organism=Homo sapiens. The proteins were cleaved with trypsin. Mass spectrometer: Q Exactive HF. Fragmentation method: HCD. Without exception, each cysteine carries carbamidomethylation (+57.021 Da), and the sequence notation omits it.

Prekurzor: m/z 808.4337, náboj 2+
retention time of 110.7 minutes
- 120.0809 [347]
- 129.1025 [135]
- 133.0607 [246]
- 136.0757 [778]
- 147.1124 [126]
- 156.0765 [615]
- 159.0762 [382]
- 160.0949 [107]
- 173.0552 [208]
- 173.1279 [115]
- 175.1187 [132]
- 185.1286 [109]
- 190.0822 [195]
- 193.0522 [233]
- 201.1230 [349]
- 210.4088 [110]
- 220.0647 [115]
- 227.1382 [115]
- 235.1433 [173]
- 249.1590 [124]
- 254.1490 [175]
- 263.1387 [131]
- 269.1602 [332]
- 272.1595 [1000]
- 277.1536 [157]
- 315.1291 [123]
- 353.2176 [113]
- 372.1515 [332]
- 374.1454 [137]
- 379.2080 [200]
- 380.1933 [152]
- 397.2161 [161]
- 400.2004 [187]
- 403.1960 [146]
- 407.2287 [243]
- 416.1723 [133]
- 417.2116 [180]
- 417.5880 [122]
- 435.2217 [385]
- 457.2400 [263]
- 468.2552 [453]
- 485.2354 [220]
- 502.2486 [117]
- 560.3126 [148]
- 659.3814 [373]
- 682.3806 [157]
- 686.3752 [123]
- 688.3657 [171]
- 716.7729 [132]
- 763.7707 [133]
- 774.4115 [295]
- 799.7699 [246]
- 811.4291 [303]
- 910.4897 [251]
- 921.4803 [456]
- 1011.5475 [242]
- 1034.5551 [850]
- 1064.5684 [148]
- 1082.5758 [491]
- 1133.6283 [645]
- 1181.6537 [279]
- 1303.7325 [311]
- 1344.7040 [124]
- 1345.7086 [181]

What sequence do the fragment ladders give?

The neutral mass is 1614.853 Da for the 2+ precursor at m/z 808.4337.

The y series goes from the C-terminus, and its starting value is water plus a proton (19.018):
y1 156.0765: +137.0587 = H
y2 269.1602: +113.0837 = L/I
y3 397.2161: +128.0559 = Q
y4 468.2552: +71.0391 = A
y6 682.3806: +214.1254 = a gap (could be L/I + T, in either order)
y7 811.4291: +129.0485 = E
y8 910.4897: +99.0606 = V
y9 1011.5475: +101.0578 = T
y10 1082.5758: +71.0283 = A
y11 1181.6537: +99.0779 = V
y12 1344.7040: +163.0503 = Y
Between the last y ion and the whole peptide (MH+): 271.16 = residues not identified by this step

With a proton (1.007) as the starting point, the b ladder from the N-terminus reads:
b2 159.0762: +158.0689 = a gap (could be A + S, or G + T, in either order)
b3 272.1595: +113.0833 = L/I
b4 435.2217: +163.0622 = Y

So far the sequence reads <158.0689>LYVATVE<214.1254>AQLH, with masses in place of the unread parts. Each L may be isoleucine.

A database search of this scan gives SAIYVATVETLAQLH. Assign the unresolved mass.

158.0689 Da is SA, whose residues add up to 158.069.
214.1254 Da is TL, whose residues add up to 214.132.
Calculated mass 1614.862 Da; observed 1614.853 Da.

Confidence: 99%
Interpreted peaks: y_1 = 156.0765; y_2 = 269.1602; y_3 = 397.2161; y_4 = 468.2552; y_6 = 682.3806; y_7 = 811.4291; y_8 = 910.4897; y_9 = 1011.5475; y_10 = 1082.5758; y_11 = 1181.6537; y_12 = 1344.7040; b_2 = 159.0762; b_3 = 272.1595; b_4 = 435.2217; y_3-H2O = 379.2080; y_3-NH3 = 380.1933; y_10-H2O = 1064.5684; b_3-H2O = 254.1490; b_4-H2O = 417.2116; b_7-H2O = 688.3657; a_4 = 407.2287; int. TV-CO = 173.1279; int. AI = 185.1286; int. TV = 201.1230; int. YV-CO = 235.1433; int. IY-CO = 249.1590; int. YV = 263.1387; int. IY = 277.1536; immonium Y = 136.0757; y_12 isotope = 1345.7086